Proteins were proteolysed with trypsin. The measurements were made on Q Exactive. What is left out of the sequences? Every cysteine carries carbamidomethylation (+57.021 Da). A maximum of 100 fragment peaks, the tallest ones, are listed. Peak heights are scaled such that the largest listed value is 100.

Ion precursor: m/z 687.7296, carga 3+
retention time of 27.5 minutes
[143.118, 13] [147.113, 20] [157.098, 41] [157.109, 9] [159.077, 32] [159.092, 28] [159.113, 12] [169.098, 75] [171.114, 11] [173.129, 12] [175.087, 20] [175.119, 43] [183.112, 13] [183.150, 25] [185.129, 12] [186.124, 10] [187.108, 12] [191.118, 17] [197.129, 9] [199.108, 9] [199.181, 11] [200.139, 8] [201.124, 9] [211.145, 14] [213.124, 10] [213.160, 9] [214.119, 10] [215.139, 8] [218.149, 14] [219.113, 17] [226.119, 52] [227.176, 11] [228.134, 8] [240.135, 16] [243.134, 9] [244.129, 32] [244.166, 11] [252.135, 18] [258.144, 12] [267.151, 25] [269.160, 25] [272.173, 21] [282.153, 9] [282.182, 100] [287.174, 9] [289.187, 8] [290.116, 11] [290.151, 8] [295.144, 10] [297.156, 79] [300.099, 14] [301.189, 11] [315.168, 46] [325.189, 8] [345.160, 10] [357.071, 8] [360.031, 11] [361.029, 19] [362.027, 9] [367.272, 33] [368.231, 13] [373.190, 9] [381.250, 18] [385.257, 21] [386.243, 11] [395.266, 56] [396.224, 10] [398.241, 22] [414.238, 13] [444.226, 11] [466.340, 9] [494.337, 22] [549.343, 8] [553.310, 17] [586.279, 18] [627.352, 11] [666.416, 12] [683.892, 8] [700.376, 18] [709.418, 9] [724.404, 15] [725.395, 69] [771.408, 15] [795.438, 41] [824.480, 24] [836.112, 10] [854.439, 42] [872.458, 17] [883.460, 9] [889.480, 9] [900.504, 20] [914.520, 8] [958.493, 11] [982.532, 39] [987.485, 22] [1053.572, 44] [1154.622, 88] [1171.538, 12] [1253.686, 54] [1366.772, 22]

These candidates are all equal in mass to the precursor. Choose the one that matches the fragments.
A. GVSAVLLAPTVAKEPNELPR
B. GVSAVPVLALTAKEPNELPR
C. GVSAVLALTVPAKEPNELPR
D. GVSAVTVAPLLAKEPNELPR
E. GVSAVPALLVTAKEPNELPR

Answer: E (GVSAVPALLVTAKEPNELPR). The counts of b and y ions that match are 14 for A, 13 for B, 12 for C, 13 for D and 17 for E.

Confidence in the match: 0.99
Assignments:
b2	157.098
y1-H2O	157.109
y1	175.119
b3-H2O	226.119
int. VSA-H2O	240.135
b3	244.129
int. VSA	258.144
y2	272.173
int. PAL	282.182
a4	287.174
b4-H2O	297.156
int. TAK	301.189
b4	315.168
y3-NH3	368.231
int. VPAL	381.250
y3	385.257
a5	386.243
int. PALL	395.266
b5-H2O	396.224
b5	414.238
int. PALLV	494.337
y11++	627.352
y12++	683.892
y6	725.395
y15++	824.480
y7	854.439
y8	982.532
y9	1053.572
y10	1154.622
y11	1253.686
y12	1366.772